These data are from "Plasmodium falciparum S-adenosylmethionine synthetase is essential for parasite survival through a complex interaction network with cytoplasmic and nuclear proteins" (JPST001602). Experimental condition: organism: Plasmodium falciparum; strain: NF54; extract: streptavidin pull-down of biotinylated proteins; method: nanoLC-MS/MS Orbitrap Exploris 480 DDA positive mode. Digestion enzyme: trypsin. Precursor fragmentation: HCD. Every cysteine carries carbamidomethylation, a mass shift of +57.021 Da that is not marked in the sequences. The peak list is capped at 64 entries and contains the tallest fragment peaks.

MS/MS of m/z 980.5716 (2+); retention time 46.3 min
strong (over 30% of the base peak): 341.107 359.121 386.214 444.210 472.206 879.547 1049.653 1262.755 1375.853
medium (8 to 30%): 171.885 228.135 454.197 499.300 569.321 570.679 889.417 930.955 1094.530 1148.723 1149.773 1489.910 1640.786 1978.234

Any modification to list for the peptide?
No reportable modification.

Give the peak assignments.
386.214: y3
499.300: y4
879.547: y8
1049.653: y10
1148.723: y11
1262.755: y12
1375.853: y13
359.121: b3
472.206: b4
341.107: b3-H2O
454.197: b4-H2O
444.210: a4
228.135: internal-NL

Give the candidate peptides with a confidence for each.
1. EDNLIINVGIPLGLLPNR (almost certain)

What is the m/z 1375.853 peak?
m/z 1375.853 is assigned as y13, that is, the last 13 residues (INVGIPLGLLPNR), charge 1+.

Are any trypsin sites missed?
None.

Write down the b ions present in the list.
b3 and b4.